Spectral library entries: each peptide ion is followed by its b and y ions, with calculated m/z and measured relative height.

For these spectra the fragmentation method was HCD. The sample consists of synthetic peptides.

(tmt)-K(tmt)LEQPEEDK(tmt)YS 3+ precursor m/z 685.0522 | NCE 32
269.1132 2 y2, 294.2177 11 b1(2+), 350.7597 9 b2(2+), 415.2810 82 b3(2+), 479.3103 100 b4(2+), 527.8367 6 b5(2+), 548.7716 17 y7(2+), 587.4281 7 b1
592.3580 24 b6(2+), 626.3711 39 y3, 656.8793 16 b7(2+), 700.5121 3 b2, 714.3928 40 b8(2+), 741.3980 15 y4, 829.5547 13 b3, 870.4406 16 y5
957.6133 16 b4, 999.4832 7 y6, 1096.5360 39 y7, 1183.7087 2 b6, 1224.5946 3 y8, 1353.6372 2 y9, 1427.7782 1 b8, 1466.7212 2 y10

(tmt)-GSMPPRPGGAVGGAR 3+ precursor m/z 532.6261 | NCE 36
175.1190 41 y1, 287.1917 4 b1, 303.1775 2 y3, 360.1990 7 y4, 371.2037 27 y9(2+), 374.2237 17 b2, 428.2390 65 b6(2+), 459.2674 7 y5
497.7807 3 y11(2+), 505.2642 91 b3, 530.3045 5 y6, 533.7869 3 b9(2+), 546.3071 26 y12(2+), 569.3055 24 b10(2+), 587.3260 9 y7, 602.3170 4 b4
611.8273 8 y13(2+), 618.8397 12 b11(2+), 644.3475 15 y8, 647.3504 15 b12(2+), 655.3433 7 y14(2+), 675.8611 43 b13(2+), 699.3697 2 b5, 711.3797 31 b14(2+)
741.4002 100 y9

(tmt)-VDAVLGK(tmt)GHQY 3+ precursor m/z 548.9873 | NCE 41
182.0812 12 y1, 310.1397 3 y2, 329.2386 11 b1, 444.2656 63 b2, 447.1987 1 y3, 504.2201 2 y4, 515.3027 100 b3, 571.3709 55 b7(2+)
599.8817 94 b8(2+), 614.3711 86 b4, 668.4111 12 b9(2+), 727.4551 15 b5, 784.4766 10 b6, 861.4780 2 y5, 918.4995 9 y6, 1031.5835 6 y7

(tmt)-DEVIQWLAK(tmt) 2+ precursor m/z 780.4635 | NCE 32
345.1971 42 b1, 376.2757 69 y1, 447.3128 87 y2, 474.2397 80 b2, 560.3969 64 y3, 573.3082 100 b3, 686.3922 85 b4, 746.4763 77 y4
814.4508 100 b5, 874.5348 63 y5, 987.6189 48 y6, 1000.5301 45 b6, 1086.6873 20 y7, 1113.6141 36 b7, 1184.6512 22 b8, 1215.7299 15 y8

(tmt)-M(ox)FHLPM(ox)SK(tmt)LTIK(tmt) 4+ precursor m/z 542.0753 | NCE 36
331.1701 88 b3(2+), 376.2757 32 y1, 377.2056 10 b1, 387.7121 10 b4(2+), 432.2771 4 y7(3+), 464.6281 56 y8(3+), 489.3598 30 y2, 502.3228 4 y9(3+)
524.2740 24 b2, 530.8784 18 y5(2+), 574.3943 56 y6(2+), 590.4075 34 y3, 597.3418 66 b11(3+), 647.9120 20 y7(2+), 661.3329 66 b3, 696.4385 100 y8(2+)
703.4915 16 y4, 752.9805 4 y9(2+), 774.4170 18 b4

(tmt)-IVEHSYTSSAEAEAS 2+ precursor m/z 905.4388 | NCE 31
177.0870 2 y2, 530.2872 14 b7(2+), 571.3653 7 b3, 573.8033 13 b8(2+), 617.3193 13 b9(2+), 652.8378 15 b10(2+), 717.3591 100 b11(2+), 752.8777 79 b12(2+)
795.4562 9 b5, 817.3990 60 b13(2+), 852.9175 18 b14(2+), 958.5195 7 b6, 1059.5673 8 b7

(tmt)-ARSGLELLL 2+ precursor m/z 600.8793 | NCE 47
132.1019 8 y1, 245.1860 8 y2, 301.1846 9 b4(2+), 357.7266 13 b5(2+), 422.2479 100 b6(2+), 457.3084 4 b2, 478.7899 7 b7(2+), 544.3405 4 b3
601.3619 3 b4, 714.4460 6 b5, 843.4886 26 b6, 956.5726 2 b7

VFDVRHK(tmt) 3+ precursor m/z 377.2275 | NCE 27
247.1441 3 b2, 257.1710 2 y2(2+), 335.2215 2 y3(2+), 376.2757 4 y1, 384.7557 83 y4(2+), 442.2692 76 y5(2+), 513.3347 4 y2, 515.8034 100 y6(2+)

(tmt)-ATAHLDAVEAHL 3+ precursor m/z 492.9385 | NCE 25
132.1019 2 y1, 269.1608 22 y2, 305.6791 100 b4(2+), 340.1979 14 y3, 362.2212 28 b5(2+), 419.7346 52 b6(2+), 434.2322 3 y8(2+), 455.2532 70 b7(2+)
469.2405 8 y4, 473.2921 49 b3, 502.7616 3 y9(2+), 504.7874 17 b8(2+), 568.3090 10 y5, 569.3087 55 b9(2+), 604.8273 65 b10(2+), 610.3510 29 b4
639.3461 18 y6, 673.3568 3 b11(2+), 754.3730 41 y7, 867.4570 21 y8